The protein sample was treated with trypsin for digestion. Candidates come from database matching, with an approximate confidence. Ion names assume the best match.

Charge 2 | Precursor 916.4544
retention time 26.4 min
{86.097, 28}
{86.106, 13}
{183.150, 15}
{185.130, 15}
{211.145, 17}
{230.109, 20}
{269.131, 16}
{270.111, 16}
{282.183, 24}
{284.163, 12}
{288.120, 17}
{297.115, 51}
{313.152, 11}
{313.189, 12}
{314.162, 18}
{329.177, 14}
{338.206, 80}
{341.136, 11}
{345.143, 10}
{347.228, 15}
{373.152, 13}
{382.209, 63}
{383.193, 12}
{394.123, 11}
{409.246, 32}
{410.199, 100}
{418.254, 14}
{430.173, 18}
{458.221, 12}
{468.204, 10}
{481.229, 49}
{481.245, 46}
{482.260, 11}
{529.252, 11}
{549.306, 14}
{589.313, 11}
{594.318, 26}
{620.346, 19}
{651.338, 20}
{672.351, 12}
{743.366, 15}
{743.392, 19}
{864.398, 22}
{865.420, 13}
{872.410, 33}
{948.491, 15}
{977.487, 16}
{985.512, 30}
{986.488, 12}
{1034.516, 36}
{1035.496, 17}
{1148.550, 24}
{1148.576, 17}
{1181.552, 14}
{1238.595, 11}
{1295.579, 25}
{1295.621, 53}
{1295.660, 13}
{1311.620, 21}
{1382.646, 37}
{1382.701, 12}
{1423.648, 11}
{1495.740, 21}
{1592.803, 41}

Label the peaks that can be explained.
347.228 (y3 +SIK); 549.306 (y5 +MA); 620.346 (y6 +A); 864.398 (y8 +DE); 977.487 (y9 +L); 1034.516 (y10 +G); 1238.595 (y12 +GF); 1295.621 (y13 +G); 338.206 (b3 +(-17.03)-QIL); 409.246 (b4 +A); 594.318 (b6 +QG); 651.338 (b7 +G); 86.097 (immonium L/I)

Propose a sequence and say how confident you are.
(-17.03)-QILAQGGFGLDEAMASIK
Confidence in the match: very high

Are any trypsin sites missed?
No.

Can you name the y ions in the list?
y3, y5, y6, y8, y9, y10, y12 and y13.